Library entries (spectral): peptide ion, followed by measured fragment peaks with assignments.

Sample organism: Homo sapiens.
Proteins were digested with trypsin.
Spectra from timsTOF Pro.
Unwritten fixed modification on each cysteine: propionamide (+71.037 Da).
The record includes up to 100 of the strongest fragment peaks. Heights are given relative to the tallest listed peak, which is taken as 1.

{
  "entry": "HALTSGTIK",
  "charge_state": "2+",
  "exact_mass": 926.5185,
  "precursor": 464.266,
  "mz": [758.386, 658.364, 685.404, 790.468, 668.345, 752.406, 784.465, 645.333, 606.343, 650.327, 686.399, 719.427, 505.305, 425.224, 630.356, 403.229, 502.301, 290.147, 455.248, 770.419, 855.506, 473.280, 366.176, 567.287, 322.188, 588.308, 605.371, 448.240, 304.178, 479.271, 504.279, 638.376, 428.762, 419.222, 539.297, 486.267, 580.274, 496.298, 624.311, 384.237, 781.434, 465.917, 701.427, 379.698, 638.361, 742.394, 709.393, 456.230, 832.397, 504.305, 588.329, 323.119, 309.125, 754.391, 615.307, 640.346, 359.194, 392.743, 753.383, 423.238, 609.389, 667.359, 625.304, 513.264, 622.335, 639.333, 780.432, 296.172, 604.363, 573.256, 258.147, 325.126, 576.291, 506.295, 656.371, 334.155, 514.274, 531.279, 260.195, 446.750, 655.320, 720.366, 646.320, 248.164, 276.184, 347.168, 359.242, 331.214, 772.443, 299.153, 508.292, 254.157, 419.271, 473.244, 603.365, 676.332, 769.398, 253.094, 299.144, 351.172],
  "RelativeIntensity": [1.000, 0.894, 0.654, 0.593, 0.574, 0.564, 0.552, 0.491, 0.481, 0.470, 0.447, 0.431, 0.319, 0.306, 0.304, 0.286, 0.277, 0.239, 0.237, 0.236, 0.223, 0.218, 0.206, 0.204, 0.199, 0.198, 0.192, 0.189, 0.187, 0.182, 0.180, 0.180, 0.176, 0.170, 0.168, 0.165, 0.165, 0.164, 0.163, 0.162, 0.162, 0.158, 0.151, 0.150, 0.149, 0.147, 0.143, 0.141, 0.140, 0.138, 0.138, 0.137, 0.135, 0.135, 0.131, 0.130, 0.127, 0.126, 0.126, 0.124, 0.123, 0.123, 0.123, 0.120, 0.120, 0.118, 0.118, 0.117, 0.117, 0.115, 0.114, 0.113, 0.113, 0.109, 0.109, 0.108, 0.108, 0.106, 0.106, 0.105, 0.104, 0.104, 0.103, 0.101, 0.100, 0.100, 0.099, 0.098, 0.098, 0.095, 0.095, 0.094, 0.094, 0.093, 0.091, 0.091, 0.091, 0.090, 0.090, 0.090],
  "ion": ["", "", "", "y8", "b7", "", "", "", "y6", "b7-H2O", "", "y7", "y5", "", "", "", "", "", "", "", "", "", "", "b6", "b3", "", "", "", "b3-H2O", "", "", "", "", "", "a6", "", "", "", "", "", "b8", "", "y7-H2O", "", "", "", "", "", "", "", "y6-H2O", "", "", "", "", "a7", "int LTSG", "", "", "b4", "", "", "", "", "", "", "", "", "", "", "", "", "", "", "", "", "", "", "y2", "", "", "", "", "", "", "", "", "", "y8-H2O", "", "", "", "", "", "", "", "", "", "", ""]
}
Conf.: 0.99

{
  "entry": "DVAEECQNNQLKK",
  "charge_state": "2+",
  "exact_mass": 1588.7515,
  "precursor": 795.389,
  "mz": [797.424, 730.841, 786.878, 688.334, 744.444, 838.407, 652.818, 937.479, 657.370, 631.359, 773.311, 848.439, 544.223, 872.498, 745.438, 1175.571, 777.371, 1195.584, 785.429, 1123.534, 788.911, 786.844, 767.819, 729.361, 920.445, 1046.549, 893.476, 611.341, 679.832, 485.216, 395.200, 959.429, 583.274, 305.167, 466.242, 490.270, 668.859, 557.251, 1324.623, 688.411, 786.376, 806.348, 708.330, 485.201, 422.151, 773.346, 703.839, 1323.602, 579.786, 772.319, 785.821, 415.220, 457.194, 742.345, 688.275, 728.841, 214.088, 750.827, 383.241, 961.412, 587.179, 604.220, 641.731, 739.869, 765.837, 787.364, 1194.576, 275.210, 635.800, 1288.600, 629.711, 701.764, 722.347, 1159.559, 579.291, 641.791, 452.149, 631.400, 624.778, 730.374, 788.884, 724.358, 592.263, 668.294, 541.161, 609.386, 1461.641, 756.184, 591.254, 742.300, 786.396, 546.204, 765.323, 579.741, 1175.606, 337.109, 589.799, 688.750, 734.266, 1134.515],
  "RelativeIntensity": [1.000, 0.305, 0.277, 0.230, 0.117, 0.104, 0.104, 0.103, 0.103, 0.095, 0.091, 0.089, 0.080, 0.073, 0.066, 0.063, 0.059, 0.055, 0.054, 0.054, 0.054, 0.051, 0.051, 0.049, 0.049, 0.049, 0.048, 0.048, 0.048, 0.047, 0.047, 0.047, 0.046, 0.046, 0.045, 0.045, 0.045, 0.043, 0.043, 0.042, 0.042, 0.042, 0.042, 0.040, 0.040, 0.039, 0.038, 0.037, 0.037, 0.037, 0.037, 0.036, 0.036, 0.036, 0.035, 0.035, 0.034, 0.034, 0.034, 0.034, 0.033, 0.033, 0.033, 0.033, 0.033, 0.033, 0.033, 0.033, 0.032, 0.032, 0.032, 0.032, 0.031, 0.031, 0.031, 0.031, 0.031, 0.031, 0.030, 0.030, 0.030, 0.030, 0.030, 0.030, 0.030, 0.030, 0.030, 0.029, 0.029, 0.029, 0.029, 0.029, 0.029, 0.028, 0.028, 0.028, 0.028, 0.028, 0.028, 0.028],
  "ion": ["", "", "precursor-NH3++", "y11++", "y6", "", "y10++", "", "", "", "", "", "b5", "y7", "", "y9", "", "", "", "", "", "", "", "y12-NH3++", "", "y8", "", "", "y11-NH3++", "", "", "", "", "", "", "", "", "", "", "", "precursor-H2O++", "", "", "", "", "", "", "", "y9-NH3++", "", "", "", "", "", "", "", "", "", "", "", "", "", "", "", "", "", "", "y2", "", "", "", "", "", "", "y9-H2O++", "", "", "", "", "", "", "", "", "", "", "", "", "", "", "", "", "", "", "", "", "", "", "", "", ""]
}
Conf.: 0.99

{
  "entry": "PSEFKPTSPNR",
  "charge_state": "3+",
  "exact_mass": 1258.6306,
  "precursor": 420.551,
  "mz": [671.347, 574.297, 670.308, 767.358, 473.247, 654.352, 335.659, 369.192, 653.342, 654.320, 461.203, 386.214, 946.503, 384.187, 799.438, 946.542, 549.273, 456.218, 288.135, 391.712, 288.667, 443.232, 314.139, 581.793, 678.345, 752.349, 426.899, 423.234, 327.077, 233.058, 415.210, 572.286, 547.204, 782.412, 493.190, 301.798, 309.208, 273.175, 337.183, 357.186, 397.151, 962.455, 326.679, 286.160, 540.302, 653.283, 573.253, 358.128, 290.186, 387.162, 573.791, 575.314, 276.092, 245.135, 391.221, 545.235, 582.340, 361.635, 406.214, 293.169, 436.192, 659.230, 274.054, 428.105, 318.167, 570.821, 713.291, 929.484, 664.412, 591.296, 728.349, 769.386, 499.771, 506.767, 284.119, 557.303, 691.347, 257.605, 326.077, 351.172, 612.299, 739.410, 743.259, 567.041, 676.266, 268.130, 303.135, 386.154, 582.818, 360.202, 660.353, 288.195, 620.287, 455.267, 249.726, 294.074, 389.206, 601.341, 254.055, 479.264],
  "RelativeIntensity": [1.000, 0.246, 0.175, 0.160, 0.157, 0.127, 0.113, 0.095, 0.087, 0.084, 0.082, 0.073, 0.073, 0.069, 0.066, 0.058, 0.056, 0.050, 0.046, 0.045, 0.042, 0.042, 0.040, 0.040, 0.040, 0.039, 0.038, 0.037, 0.034, 0.034, 0.034, 0.034, 0.034, 0.034, 0.032, 0.032, 0.032, 0.032, 0.031, 0.031, 0.031, 0.031, 0.030, 0.030, 0.030, 0.030, 0.029, 0.029, 0.028, 0.028, 0.028, 0.028, 0.028, 0.028, 0.028, 0.028, 0.028, 0.028, 0.027, 0.027, 0.027, 0.027, 0.027, 0.027, 0.026, 0.026, 0.026, 0.026, 0.026, 0.026, 0.026, 0.026, 0.026, 0.026, 0.025, 0.025, 0.025, 0.025, 0.025, 0.025, 0.025, 0.025, 0.025, 0.025, 0.025, 0.024, 0.024, 0.024, 0.024, 0.024, 0.024, 0.024, 0.024, 0.023, 0.023, 0.023, 0.023, 0.023, 0.023, 0.023],
  "ion": ["y6", "y5", "", "", "y4", "", "", "y3-NH3", "y6-H2O", "y6-NH3", "b4", "y3", "y8", "", "y7", "", "", "y4-NH3", "", "y7-NH3++", "", "", "b3", "y10++", "", "", "", "", "", "", "", "", "", "y7-NH3", "", "", "", "", "", "", "", "", "", "", "", "", "", "", "", "", "", "", "", "", "y7-H2O++", "", "", "", "", "", "", "", "", "", "", "", "", "y8-NH3", "", "", "", "b7-H2O", "", "", "", "", "", "", "", "", "", "", "", "", "", "", "", "", "", "", "", "", "", "", "", "", "", "", "", ""]
}
Conf.: 0.99